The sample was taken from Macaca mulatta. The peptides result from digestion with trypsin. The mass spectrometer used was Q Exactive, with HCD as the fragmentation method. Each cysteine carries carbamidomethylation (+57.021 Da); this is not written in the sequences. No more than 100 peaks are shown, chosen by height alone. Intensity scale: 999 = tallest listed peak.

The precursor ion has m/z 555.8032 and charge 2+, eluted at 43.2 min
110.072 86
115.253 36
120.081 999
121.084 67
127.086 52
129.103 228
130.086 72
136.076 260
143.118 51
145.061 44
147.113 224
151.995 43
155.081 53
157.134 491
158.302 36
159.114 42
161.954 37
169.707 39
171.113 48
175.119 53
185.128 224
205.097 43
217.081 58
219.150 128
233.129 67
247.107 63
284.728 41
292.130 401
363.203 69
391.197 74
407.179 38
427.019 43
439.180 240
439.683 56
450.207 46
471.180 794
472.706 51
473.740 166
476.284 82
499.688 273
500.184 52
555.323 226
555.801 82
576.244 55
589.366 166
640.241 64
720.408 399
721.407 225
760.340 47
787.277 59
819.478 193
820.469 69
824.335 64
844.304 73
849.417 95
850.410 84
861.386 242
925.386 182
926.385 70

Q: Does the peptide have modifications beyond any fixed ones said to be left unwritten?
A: No, there is none to report.

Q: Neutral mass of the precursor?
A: First m/z − 1.00728, then × 2: 1109.592 Da.

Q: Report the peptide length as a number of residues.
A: Number of residues: 10.

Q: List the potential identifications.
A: SGFVMLSNKK - very strong

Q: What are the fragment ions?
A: 120.08 Imm-F, 292.13 b3, 720.41 y6, 129.10 y1-H2O, 721.41 y6 iso1, 147.11 y1, 819.48 y7, 473.74 b9-H2O^2, 589.37 y5, 476.28 y4, 555.80 prec^2, 391.20 b4, 130.09 y1-NH3, 363.20 a4, 121.08 Imm-F iso1, 145.06 b2

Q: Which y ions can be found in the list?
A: y1, y4, y5, y6 and y7.

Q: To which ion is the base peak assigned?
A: Identity of m/z 120.081: Imm-F - the immonium ion of phenylalanine.

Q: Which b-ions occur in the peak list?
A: b2, b3 and b4.